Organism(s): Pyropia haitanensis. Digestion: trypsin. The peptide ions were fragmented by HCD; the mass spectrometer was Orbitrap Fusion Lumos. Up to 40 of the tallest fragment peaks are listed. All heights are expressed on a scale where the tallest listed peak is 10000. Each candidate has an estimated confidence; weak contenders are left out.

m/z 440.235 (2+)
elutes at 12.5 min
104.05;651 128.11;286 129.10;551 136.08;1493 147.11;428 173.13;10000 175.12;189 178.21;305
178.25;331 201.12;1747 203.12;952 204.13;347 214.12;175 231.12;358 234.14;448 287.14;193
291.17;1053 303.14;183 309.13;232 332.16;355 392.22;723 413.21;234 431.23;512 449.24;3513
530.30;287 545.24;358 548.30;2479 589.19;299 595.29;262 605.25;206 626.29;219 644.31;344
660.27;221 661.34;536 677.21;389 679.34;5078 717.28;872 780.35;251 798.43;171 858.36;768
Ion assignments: 147.11 is y1; 234.14 is y2; 291.17 is y3; 392.22 is y4; 449.24 is y5; 548.30 is y6; 679.34 is y7; 201.12 is b2; 332.16 is b3; 431.23 is b4; 129.10 is y1-H2O; 530.30 is y6-H2O; 661.34 is y7-H2O; 173.13 is a2; 203.12 is internal MV-CO; 231.12 is internal MV; 104.05 is imm(M)
Candidate: SIMVGTGSK
Chance of being right: 0.99
Modified residues: none | Observed mass: 878.455 Da | Residues the ladder does not order: S1-I2